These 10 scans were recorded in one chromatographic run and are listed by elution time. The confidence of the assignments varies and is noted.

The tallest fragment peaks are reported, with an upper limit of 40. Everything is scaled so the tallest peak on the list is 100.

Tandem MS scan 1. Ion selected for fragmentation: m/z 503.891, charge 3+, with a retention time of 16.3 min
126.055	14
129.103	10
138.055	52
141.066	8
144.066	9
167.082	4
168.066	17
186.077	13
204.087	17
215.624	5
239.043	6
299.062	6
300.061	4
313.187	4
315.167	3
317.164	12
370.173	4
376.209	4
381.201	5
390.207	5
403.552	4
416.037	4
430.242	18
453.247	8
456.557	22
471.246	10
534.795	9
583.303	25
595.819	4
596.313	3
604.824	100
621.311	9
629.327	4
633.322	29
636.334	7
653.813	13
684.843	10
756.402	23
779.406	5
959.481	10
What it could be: {"TS[Phospho]PTREEPAGEQK": "doubtful"}
Peak labels: y1-H2O at 129.103, y11++ at 621.311, y6 at 629.327, y6++ at 315.167

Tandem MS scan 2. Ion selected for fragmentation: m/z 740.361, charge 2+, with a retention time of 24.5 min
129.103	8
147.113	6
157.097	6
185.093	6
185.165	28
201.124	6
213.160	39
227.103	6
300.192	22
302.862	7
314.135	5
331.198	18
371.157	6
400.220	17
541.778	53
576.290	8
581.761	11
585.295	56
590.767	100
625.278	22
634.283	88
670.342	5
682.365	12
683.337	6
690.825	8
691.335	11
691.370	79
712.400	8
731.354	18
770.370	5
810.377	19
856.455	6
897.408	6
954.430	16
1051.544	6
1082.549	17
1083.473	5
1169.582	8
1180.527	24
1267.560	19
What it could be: {"VLSPEGSPSKS[Phospho]PSK": "fairly confident"}
Mods: phosphorylation on S11
Calculated mass: 1478.7018 Da
Peak labels: y11++ at 590.767, y12++ at 634.283, precursor-H3PO4++ at 691.370, y12-H3PO4++ at 585.295, y11-H3PO4++ at 541.778, b2 at 213.160, a2 at 185.165, y11 at 1180.527, b3 at 300.192, y12-H2O++ at 625.278, y7 at 810.377, y12 at 1267.560, y3 at 331.198, precursor-H2O++ at 731.354, y11-H3PO4 at 1082.549, y4-H3PO4 at 400.220, y9 at 954.430, y11-H2O++ at 581.761, y1-H2O at 129.103, y7-H3PO4 at 712.400, y12-H3PO4 at 1169.582, y13++ at 690.825, b11-H3PO4 at 1051.544, int SP at 185.093, int SPEG at 371.157, y8 at 897.408, int PE at 227.103, int SP-CO at 157.097, int LS at 201.124, y9-H3PO4 at 856.455, y1 at 147.113, y10 at 1083.473, b7 at 670.342, int SPE at 314.135

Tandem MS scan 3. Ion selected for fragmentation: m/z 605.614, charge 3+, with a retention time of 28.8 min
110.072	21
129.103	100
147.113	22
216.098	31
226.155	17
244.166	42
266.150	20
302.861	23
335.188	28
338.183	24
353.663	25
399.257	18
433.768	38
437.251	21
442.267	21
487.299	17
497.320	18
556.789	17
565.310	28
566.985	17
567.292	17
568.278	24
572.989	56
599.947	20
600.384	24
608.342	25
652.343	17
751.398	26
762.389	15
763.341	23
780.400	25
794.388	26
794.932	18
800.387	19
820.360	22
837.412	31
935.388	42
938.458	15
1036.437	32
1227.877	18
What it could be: {"LSHVQSQTNGGPS[Phospho]PTPK": "fairly confident"}
Mods: phosphorylation on S13
Calculated mass: 1813.8360 Da
Peak labels: y1-H2O at 129.103, y2 at 244.166, b5 at 565.310, b7 at 780.400, y6-H3PO4 at 608.342, y6++ at 353.663, b3 at 338.183, y7 at 763.341, y8 at 820.360, y1 at 147.113, b4 at 437.251, y4 at 442.267, imm. H at 110.072, precursor-NH3+++ at 599.947, y2-H2O at 226.155, b6 at 652.343, b7-H2O at 762.389

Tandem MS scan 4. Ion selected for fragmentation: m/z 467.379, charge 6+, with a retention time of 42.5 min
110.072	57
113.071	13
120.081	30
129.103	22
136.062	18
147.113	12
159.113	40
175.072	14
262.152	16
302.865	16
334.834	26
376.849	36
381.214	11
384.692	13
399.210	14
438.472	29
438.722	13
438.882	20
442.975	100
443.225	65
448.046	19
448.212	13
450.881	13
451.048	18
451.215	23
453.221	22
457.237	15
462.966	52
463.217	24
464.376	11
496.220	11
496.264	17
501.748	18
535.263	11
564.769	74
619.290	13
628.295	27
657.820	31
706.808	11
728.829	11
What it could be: {"DSHHTLLHQEGMSVGS[Phospho]PHGSQPHSR selected as M+1": "fairly confident"}
Mods: phosphorylation on S16
Calculated mass: 2797.2140 Da
Peak labels: y11-H3PO4++ at 564.769, imm. H at 110.072, y13-H3PO4++ at 657.820, b11++ at 628.295, y9+++ at 334.834, precursor-H3PO4^6 13C2 at 451.215, y8++ at 453.221, precursor-H3PO4^6 13C at 451.048, y9++ at 501.748, y4 at 496.264, y2 at 262.152, a2 at 175.072, y3 at 399.210, precursor-H3PO4^6 at 450.881, b11-H2O++ at 619.290, y7++ at 384.692, y13++ at 706.808, precursor-NH3^6 at 464.376, b9++ at 535.263

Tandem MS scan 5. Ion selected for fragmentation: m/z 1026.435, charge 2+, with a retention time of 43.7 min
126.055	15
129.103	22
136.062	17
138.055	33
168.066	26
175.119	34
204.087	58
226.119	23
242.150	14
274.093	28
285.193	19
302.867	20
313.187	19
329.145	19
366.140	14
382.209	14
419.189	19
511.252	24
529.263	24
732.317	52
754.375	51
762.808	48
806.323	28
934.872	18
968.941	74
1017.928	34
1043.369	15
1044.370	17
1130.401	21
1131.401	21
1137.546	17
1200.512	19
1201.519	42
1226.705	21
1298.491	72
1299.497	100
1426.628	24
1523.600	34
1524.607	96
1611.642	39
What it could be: {"IAGAESPQPASGSS[Phospho]PSEEDR": "leaning", "IAGAESPQPASGS[Phospho]SPSEEDR": "doubtful"}
The site of the modification is ambiguous.
Peak labels (first sequence): y12 13C at 1299.497, y12 at 1298.491, y6 at 732.317, b8 at 754.375, precursor-NH3++ at 1017.928, y14 at 1523.600, y1 at 175.119, b6 at 529.263, b6-H2O at 511.252, y10 13C at 1131.401, y10 at 1130.401, y3 at 419.189, y12-H3PO4 at 1200.512, b4 at 313.187, int AGAE at 329.145, a4 at 285.193, y9 13C at 1044.370, y9 at 1043.369, b3 at 242.150

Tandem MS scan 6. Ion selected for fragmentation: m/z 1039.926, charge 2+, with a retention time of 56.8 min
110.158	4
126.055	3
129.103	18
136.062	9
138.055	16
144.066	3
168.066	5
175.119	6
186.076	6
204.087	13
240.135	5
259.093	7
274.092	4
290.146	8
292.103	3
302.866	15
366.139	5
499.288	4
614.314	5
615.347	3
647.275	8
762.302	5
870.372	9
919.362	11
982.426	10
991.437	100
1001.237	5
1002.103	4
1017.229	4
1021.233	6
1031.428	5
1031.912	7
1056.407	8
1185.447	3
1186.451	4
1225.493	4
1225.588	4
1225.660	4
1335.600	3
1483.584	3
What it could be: {"LEKQN[Deamidated]S[Phospho]LEYMDQNDDR": "fairly confident"}
Mods: deamidation on N5 and phosphorylation on S6
Calculated mass: 2077.8300 Da
Peak labels: y2 at 290.146, y5 at 647.275, y8 at 1056.407, y1 at 175.119, y6 at 762.302, b5 at 614.314, b4 at 499.288, y9 13C at 1186.451, y9 at 1185.447

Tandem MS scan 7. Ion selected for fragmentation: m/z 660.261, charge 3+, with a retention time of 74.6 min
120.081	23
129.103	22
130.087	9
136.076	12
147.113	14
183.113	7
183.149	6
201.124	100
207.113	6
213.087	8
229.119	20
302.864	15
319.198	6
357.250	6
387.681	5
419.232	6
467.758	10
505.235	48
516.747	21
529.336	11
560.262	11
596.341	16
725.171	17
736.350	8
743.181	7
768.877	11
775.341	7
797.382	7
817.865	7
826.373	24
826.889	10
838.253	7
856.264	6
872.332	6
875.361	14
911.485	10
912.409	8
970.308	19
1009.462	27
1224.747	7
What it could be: {"S[Phospho]HSS[Phospho]PSLNPDTS[Phospho]PITAK": "tentative", "SHS[Phospho]S[Phospho]PSLNPDTS[Phospho]PITAK": "doubtful", "S[Phospho]HS[Phospho]SPSLNPDTS[Phospho]PITAK": "doubtful", "S[Phospho]HSS[Phospho]PSLNPDT[Phospho]SPITAK": "doubtful"}
The site of the modification is ambiguous.
Peak labels (first sequence): y2-NH3 at 201.124, y9++ at 505.235, y9 at 1009.462, y1-H2O at 129.103, b8 at 970.308, b6-H2O at 725.171, y1 at 147.113, y5 at 529.336, y9-H3PO4 at 911.485, y1-NH3 at 130.087, int PD at 213.087, y8 at 912.409, y7 at 797.382, b6 at 743.181, b7-H2O at 838.253, y3 at 319.198, b7 at 856.264, b8-H3PO4 at 872.332

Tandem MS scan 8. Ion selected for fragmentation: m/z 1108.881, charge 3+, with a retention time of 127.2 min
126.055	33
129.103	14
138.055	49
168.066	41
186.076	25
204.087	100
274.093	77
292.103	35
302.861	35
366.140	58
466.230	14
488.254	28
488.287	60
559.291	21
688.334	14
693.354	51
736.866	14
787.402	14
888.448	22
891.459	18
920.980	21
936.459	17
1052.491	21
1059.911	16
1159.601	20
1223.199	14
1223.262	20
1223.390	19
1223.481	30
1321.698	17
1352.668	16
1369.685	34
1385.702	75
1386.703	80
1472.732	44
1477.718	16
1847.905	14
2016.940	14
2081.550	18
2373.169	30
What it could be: {"KYT[Phospho]LPPGVDPTQVSSSLSPEGTLTVEAPM[Oxidation]PK selected as M+2": "fairly confident"}
Mods: phosphorylation on T3 and oxidation on M29
Calculated mass: 3321.6091 Da
Peak labels: y13 13C at 1386.703, y13 at 1385.702, b4-H3PO4 at 488.287, y13++ at 693.354, y14 at 1472.732, y4 at 488.254, y8 at 888.448, y5 at 559.291, y11 at 1159.601, b8 at 936.459, y13-CH4SO at 1321.698, y7 at 787.402, int PPGVD at 466.230, y14++ at 736.866, y1-H2O at 129.103, y6 at 688.334

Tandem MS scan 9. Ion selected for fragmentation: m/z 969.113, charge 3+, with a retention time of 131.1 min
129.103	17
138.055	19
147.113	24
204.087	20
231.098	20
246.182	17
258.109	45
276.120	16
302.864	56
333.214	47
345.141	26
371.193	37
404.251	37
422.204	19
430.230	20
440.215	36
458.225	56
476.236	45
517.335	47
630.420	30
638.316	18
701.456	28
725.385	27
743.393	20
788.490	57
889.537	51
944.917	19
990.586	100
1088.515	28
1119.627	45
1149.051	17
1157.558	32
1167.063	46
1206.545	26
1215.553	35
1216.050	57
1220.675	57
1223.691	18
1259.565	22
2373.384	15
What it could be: {"TSSLSPGLNT[Phospho]SN[Deamidated]GDGSETETTSAILASVK": "leaning", "TSSLSPGLN[Deamidated]T[Phospho]SNGDGSETETTSAILASVK": "doubtful"}
Peak labels (first sequence): y10 at 990.586, y8 at 788.490, y12 at 1220.675, y24++ 13C at 1216.050, b5-H2O at 458.225, y9 at 889.537, y3 at 333.214, y5 at 517.335, y11 at 1119.627, b3-H2O at 258.109, b5 at 476.236, b4-H2O at 371.193, y4 at 404.251, y24++ at 1215.553, y6 at 630.420, y7 at 701.456, b8-H2O at 725.385, y24-H2O++ at 1206.545, y1 at 147.113, int ET at 231.098, b8 at 743.393, y1-H2O at 129.103, y2 at 246.182, b3 at 276.120

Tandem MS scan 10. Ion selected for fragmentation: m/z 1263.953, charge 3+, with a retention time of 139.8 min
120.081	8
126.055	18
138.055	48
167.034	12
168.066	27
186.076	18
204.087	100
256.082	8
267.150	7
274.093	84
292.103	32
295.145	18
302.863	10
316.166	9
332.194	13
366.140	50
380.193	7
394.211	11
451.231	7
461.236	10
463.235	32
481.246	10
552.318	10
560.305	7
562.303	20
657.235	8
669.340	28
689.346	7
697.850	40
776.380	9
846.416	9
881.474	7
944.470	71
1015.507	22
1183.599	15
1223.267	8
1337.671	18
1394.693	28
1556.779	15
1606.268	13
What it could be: {"FFVSVPGNVLATLN[Deamidated]GSVLDS[Phospho]PAEGPGPAAPASEVEGQK": "tentative", "FFVSVPGNVLATLNGSVLDS[Phospho]PAEGPGPAAPASEVEGQK selected as M+1": "doubtful", "FFVSVPGN[Deamidated]VLATLNGSVLDS[Phospho]PAEGPGPAAPASEVEGQK": "doubtful"}
The extra dalton could be deamidation or an isotope peak.
Peak labels (first sequence): y9 at 944.470, y15++ at 697.850, b4-H2O at 463.235, y14++ at 669.340, y15 at 1394.693, y10 at 1015.507, b5-H2O at 562.303, y14 at 1337.671, b2 at 295.145, y33-H3PO4++ at 1556.779, y12 at 1183.599, y3 at 332.194, b3 at 394.211, b4 at 481.246, y4 at 461.236, int PGNVLA at 552.318, y7 at 776.380, y18++ at 846.416, imm. F at 120.081, a2 at 267.150, y5 at 560.305, y6 at 689.346

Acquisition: The specimen is from Homo sapiens. Proteolysis was carried out with trypsin. Run on Q Exactive HF, fragmented with HCD.